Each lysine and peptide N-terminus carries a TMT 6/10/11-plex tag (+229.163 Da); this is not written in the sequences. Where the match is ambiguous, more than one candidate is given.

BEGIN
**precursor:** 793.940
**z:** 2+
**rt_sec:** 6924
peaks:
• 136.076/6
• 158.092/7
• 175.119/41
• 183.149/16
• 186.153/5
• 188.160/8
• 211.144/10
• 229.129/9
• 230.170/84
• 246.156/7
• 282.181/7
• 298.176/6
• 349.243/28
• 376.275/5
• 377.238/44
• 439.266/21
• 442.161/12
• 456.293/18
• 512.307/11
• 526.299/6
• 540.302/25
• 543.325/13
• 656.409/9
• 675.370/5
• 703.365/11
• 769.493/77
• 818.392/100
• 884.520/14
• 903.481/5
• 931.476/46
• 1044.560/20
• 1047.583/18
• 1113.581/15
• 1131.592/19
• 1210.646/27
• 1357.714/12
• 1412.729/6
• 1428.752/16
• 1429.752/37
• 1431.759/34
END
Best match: FYYDLLSPIAR (prob. 0.99)
Bonds covered: 9 of 10 | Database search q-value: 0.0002 | Measured neutral mass: 1585.865 Da | Order taken from the database: P8-I9
Fragment assignments:
mz,ion
136.08,immonium Y
158.09,y(1)-NH3
175.12,y(1)
183.15,PI-CO internal
211.14,PI internal
229.13,y(2)-NH3
230.17,intact tag
246.16,y(2)
282.18,PIA internal
298.18,LSP internal
349.24,a(1)
377.24,b(1)
439.27,y(4)-NH3
442.16,YYD internal
456.29,y(4)
512.31,a(2)
526.30,y(5)-NH3
540.30,b(2)
543.33,y(5)
656.41,y(6)
675.37,a(3)
703.37,b(3)
769.49,y(7)
818.39,b(4)
884.52,y(8)
903.48,a(5)
931.48,b(5)
1044.56,b(6)
1047.58,y(9)
1113.58,b(7)-H2O
1131.59,b(7)
1210.65,y(10)

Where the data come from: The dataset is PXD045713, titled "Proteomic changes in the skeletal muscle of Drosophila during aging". The biological material was derived from Drosophila melanogaster. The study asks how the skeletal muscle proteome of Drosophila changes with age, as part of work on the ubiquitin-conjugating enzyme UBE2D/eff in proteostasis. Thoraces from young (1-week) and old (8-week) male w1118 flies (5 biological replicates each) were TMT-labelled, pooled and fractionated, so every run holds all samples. Sample conditions: run type: fraction series; strain: w1118; material: thorax (skeletal muscle), male; mixed conditions: age 1 week and 8 weeks; fraction: 15. Digestion of the proteins employed trypsin. Which instrument and fragmentation? Orbitrap Fusion and HCD.